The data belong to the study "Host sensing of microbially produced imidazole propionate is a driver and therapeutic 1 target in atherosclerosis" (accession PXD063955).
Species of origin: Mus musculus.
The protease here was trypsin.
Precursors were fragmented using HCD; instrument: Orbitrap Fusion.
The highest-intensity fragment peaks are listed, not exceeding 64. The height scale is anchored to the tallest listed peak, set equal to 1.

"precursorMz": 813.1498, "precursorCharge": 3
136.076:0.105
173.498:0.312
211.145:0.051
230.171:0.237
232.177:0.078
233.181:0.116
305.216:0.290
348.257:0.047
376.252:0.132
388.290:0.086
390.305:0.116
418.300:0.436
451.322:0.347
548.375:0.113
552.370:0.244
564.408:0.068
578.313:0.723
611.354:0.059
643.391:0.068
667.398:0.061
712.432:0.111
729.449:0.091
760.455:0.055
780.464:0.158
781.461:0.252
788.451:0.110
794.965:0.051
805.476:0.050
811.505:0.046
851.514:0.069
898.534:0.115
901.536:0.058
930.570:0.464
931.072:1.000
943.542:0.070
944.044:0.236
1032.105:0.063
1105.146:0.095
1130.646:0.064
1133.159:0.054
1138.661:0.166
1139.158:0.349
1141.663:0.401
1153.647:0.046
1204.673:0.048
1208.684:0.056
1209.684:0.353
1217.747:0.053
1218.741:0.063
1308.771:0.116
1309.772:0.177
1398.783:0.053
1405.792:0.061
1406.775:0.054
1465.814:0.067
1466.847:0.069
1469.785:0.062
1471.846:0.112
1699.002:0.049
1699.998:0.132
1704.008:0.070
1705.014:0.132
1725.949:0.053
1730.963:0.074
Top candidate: [+304.2071]-ASDPILYRPVAVALDTK[+304.2071], 99%
Molecular formula: C99[13C]14H187N23[15N]4O31
Backbone bonds with an ion: 9 of 16
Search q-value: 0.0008
Neutral mass: 2436.428 Da
Cleavage: one end was not made by the enzyme
Order not shown by the fragments: S2-D3, P4-I5, Y7-R8, P9-V12, A13-L14
Annotated peaks: 136.076 [Imm-Y], 305.216 [whole tag], 348.257 [a1], 376.252 [b1], 451.322 [y1], 552.370 [y2], 578.313 [b3], 643.391 [internal PILYR], 667.398 [y3], 760.455 [a5], 788.451 [b5], 851.514 [y5], 901.536 [b6], 930.570 [y14²⁺], 931.072 [y14²⁺ 13C], 943.542 [b15²⁺], 1217.747 [y9], 1218.741 [y9 13C]